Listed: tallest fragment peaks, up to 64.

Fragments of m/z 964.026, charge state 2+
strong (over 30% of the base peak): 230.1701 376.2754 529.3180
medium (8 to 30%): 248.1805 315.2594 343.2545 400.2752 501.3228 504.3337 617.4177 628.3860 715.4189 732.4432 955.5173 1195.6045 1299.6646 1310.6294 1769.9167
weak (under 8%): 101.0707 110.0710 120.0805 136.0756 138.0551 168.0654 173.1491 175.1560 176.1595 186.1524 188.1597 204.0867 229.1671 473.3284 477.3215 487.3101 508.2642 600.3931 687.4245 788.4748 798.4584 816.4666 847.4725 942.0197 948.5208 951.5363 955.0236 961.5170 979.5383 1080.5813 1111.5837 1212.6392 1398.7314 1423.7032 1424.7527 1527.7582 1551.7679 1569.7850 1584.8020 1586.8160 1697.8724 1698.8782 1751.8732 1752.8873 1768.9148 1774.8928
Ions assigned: y1+ 376.2754 | y2+ 504.3337 | y3+ 617.4177 | y4+ 732.4432 | y5+ 847.4725 | y6+ 948.5208 | y7+ 1111.5837 | y8+ 1212.6392 | y9+ 1299.6646 | y10+ 1398.7314 | y12+ 1584.8020 | b1+ 343.2545 | b2+ 400.2752 | b3+ 529.3180 | b4+ 628.3860 | b5+ 715.4189 | b6+ 816.4666 | b7+ 979.5383 | b8+ 1080.5813 | b9+ 1195.6045 | b10+ 1310.6294 | b11+ 1423.7032 | b12+ 1551.7679 | y2-NH3+ 487.3101 | y3-NH3+ 600.3931 | b6-H2O+ 798.4584 | b7-H2O+ 961.5170 | a1+ 315.2594 | a3+ 501.3228 | a5+ 687.4245 | a6+ 788.4748 | a7+ 951.5363 | precursor-H2O++ 955.0236 | precursor-NH3++ 955.5173 | Q immonium 101.0707 | Y immonium 136.0756 | intact tag 230.1701
Proposed peptide: [+229.1629]-LGEVSTYTDDLQK[+229.1629] (confidence 99%)
PTMs: a TMT 6/10/11-plex tag on the N-terminus and a TMT 6/10/11-plex tag on K13
Formula: C79[13C]8H141N17[15N]2O29
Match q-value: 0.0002
Protein's organism: Bos taurus
Order not shown by the fragments: none

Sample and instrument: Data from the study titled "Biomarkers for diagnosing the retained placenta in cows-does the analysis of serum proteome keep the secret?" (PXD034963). Species of origin: Bos taurus. Conditions of this sample: material: serum; time: 12-24 h after calving; mixed groups: retained placenta and physiologic puerperium samples plus pooled internal standard. Peptides were generated by digestion with trypsin. Spectrometer: Q Exactive.